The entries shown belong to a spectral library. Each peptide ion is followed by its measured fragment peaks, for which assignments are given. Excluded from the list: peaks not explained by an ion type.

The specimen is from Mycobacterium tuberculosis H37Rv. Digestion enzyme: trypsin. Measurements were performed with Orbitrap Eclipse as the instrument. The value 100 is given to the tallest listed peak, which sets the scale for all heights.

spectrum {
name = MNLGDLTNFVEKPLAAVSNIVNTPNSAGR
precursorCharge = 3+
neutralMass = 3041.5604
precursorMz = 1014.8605
#ProductMz  rel. int. (%)  Ion
175.119  6.3  y1
228.134  4.8  int(NL)
246.091  35.5  b2
282.182  8.0  int(PLA)
315.167  7.4  int(SNI)
353.219  7.2  int(PLAA)
359.176  8.2  b3
363.167  6.0  int(TNF)
452.290  5.7  int(PLAAV)
531.226  7.8  b5
601.307  44.1  y6
644.311  5.3  b6
702.355  21.6  y7
745.361  5.0  b7
798.394  5.1  y8-H2O
799.381  8.0  y8-NH3
816.399  58.4  y8
897.458  7.0  y9-H2O
898.446  9.9  y9-NH3
905.001  4.8  y18++
915.467  100.0  y9
1006.478  7.7  b9
1028.547  16.8  y10
1064.560  5.3  b20++
1088.528  6.5  b10-NH3
1125.562  6.3  y11-NH3
1142.594  23.5  y11
1212.599  6.0  y12-NH3
1229.623  47.4  y12
1234.586  5.8  b11
1328.703  10.4  y13
1329.699  14.1  y13 13C
1342.713  5.1  y26++
1343.204  9.4  y26++ 13C
1399.734  11.8  y14
1680.890  5.6  y17
}
Confidence: 99%